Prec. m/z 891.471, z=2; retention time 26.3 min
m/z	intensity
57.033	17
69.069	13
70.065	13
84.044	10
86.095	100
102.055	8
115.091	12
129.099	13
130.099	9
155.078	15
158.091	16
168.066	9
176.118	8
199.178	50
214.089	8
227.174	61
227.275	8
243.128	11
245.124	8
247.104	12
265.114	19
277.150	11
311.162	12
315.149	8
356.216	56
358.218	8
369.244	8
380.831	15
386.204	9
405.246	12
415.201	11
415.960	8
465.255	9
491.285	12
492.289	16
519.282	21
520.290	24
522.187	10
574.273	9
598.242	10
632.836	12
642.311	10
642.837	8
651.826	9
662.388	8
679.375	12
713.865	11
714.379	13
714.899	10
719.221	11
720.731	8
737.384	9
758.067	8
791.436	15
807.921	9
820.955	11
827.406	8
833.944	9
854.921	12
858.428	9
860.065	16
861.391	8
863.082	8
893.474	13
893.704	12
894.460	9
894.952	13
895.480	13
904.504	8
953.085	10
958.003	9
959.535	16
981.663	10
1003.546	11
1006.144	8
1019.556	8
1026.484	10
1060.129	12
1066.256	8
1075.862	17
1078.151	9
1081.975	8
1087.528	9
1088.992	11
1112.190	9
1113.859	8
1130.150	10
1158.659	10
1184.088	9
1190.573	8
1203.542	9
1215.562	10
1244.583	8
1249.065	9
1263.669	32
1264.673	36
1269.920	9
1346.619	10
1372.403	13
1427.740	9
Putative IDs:
1) IIEYPFDLENIIFR [70%]
Precursor neutral mass: 1780.927 Da
Marked peaks:
70.065  imm. P
84.044  imm. E-H2O
86.095  imm. L/I
102.055  imm. E
158.091  y1-NH3
199.178  a2
227.174  b2
356.216  b3
491.285  a4
519.282  b4
662.388  y5
713.865  y11++
791.436  y6
904.504  y7
1019.556  y8
1263.669  y10
1264.673  y10 13C

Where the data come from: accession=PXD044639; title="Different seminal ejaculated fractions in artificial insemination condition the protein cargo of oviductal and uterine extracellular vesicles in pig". Sample: Sus scrofa domesticus. The sample: strain: Large White x Landrace crossbred sows; time: day 6 after onset of estrus or insemination; method: Agilent 6550 Q-TOF, reversed-phase C18, positive ESI, auto MS/MS. Proteolysis was carried out with trypsin. Frag. method: CID.